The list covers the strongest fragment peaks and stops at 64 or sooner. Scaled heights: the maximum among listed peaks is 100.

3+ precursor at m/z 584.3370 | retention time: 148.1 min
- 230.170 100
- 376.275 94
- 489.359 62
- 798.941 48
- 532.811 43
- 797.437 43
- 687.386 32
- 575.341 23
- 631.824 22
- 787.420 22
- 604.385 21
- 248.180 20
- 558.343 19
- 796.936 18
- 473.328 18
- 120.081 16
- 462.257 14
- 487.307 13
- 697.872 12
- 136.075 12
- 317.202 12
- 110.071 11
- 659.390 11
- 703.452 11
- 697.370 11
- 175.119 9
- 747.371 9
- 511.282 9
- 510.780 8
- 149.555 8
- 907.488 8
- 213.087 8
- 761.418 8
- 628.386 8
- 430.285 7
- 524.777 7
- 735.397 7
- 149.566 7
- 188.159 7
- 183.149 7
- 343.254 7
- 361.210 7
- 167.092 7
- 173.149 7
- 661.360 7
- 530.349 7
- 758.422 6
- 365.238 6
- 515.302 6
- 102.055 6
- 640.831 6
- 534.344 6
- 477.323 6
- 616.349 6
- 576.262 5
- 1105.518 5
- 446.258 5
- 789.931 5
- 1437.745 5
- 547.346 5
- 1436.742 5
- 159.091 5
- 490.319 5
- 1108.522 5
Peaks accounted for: 102.055 = imm(E); 230.170 = tag ion; 317.202 = b(1); 376.275 = y(1); 430.285 = b(2); 487.307 = b(3); 489.359 = y(2); 530.349 = a(4); 532.811 = y(7)^2; 558.343 = b(4); 576.262 = int. PLE[Cation:Na]VD; 604.385 = y(3); 659.390 = a(5); 661.360 = y(10)^2; 687.386 = b(5); 703.452 = y(4)
Candidates:
- [TMT6plex]-SLGAEPLEVDLK[TMT6plex], carrying a sodium ion in place of a proton (+21.982 Da) at an undetermined site (fairly high, 90%)
Neutral mass: 1749.989 Da

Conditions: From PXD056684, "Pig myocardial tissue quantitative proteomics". Organism of origin: Sus scrofa domesticus. Conditions of this sample: strain: Large White; material: myocardial tissue. Cleavage enzyme: trypsin. Acquisition details: instrument Orbitrap Fusion, fragmentation HCD.